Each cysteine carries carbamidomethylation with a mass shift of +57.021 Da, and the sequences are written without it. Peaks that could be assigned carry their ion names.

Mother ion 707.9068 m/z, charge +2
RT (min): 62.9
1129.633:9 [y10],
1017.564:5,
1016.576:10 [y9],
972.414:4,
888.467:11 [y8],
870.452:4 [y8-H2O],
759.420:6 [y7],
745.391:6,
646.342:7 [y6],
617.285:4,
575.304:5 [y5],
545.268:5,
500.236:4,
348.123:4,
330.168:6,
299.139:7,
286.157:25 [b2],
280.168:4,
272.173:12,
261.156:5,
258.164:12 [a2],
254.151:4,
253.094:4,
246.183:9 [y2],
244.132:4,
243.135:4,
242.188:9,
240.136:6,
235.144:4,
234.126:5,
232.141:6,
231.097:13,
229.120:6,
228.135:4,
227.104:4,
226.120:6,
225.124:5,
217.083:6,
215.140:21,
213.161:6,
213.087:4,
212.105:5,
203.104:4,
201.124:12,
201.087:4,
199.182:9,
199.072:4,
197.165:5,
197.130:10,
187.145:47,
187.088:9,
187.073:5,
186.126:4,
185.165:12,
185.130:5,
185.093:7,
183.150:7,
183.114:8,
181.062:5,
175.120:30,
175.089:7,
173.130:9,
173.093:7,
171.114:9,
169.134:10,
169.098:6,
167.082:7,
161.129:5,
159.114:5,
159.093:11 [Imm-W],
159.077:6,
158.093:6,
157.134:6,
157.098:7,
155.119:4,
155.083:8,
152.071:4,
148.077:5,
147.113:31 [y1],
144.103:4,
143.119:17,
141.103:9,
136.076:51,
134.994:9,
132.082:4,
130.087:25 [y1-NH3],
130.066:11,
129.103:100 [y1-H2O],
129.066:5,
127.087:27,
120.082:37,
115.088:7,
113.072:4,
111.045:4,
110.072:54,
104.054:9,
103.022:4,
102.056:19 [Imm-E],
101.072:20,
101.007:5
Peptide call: VWLKELAAEEVK
Assignment confidence: high, 99%
Formula: C66H107N15O19 | Precursor mass error: +8.7 ppm | Bond coverage: 8 of 11 | Taxon: Kuenenia stuttgartiensis

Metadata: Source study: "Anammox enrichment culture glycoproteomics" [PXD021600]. Species in the dataset: Candidatus Kuenenia stuttgartensis and Candidatus Brocadia sapporoensis. Conditions of this sample: material: enrichment culture biomass. Peptides were produced with trypsin as the protease. The mass spectrometer used was Q Exactive, with HCD as the fragmentation method.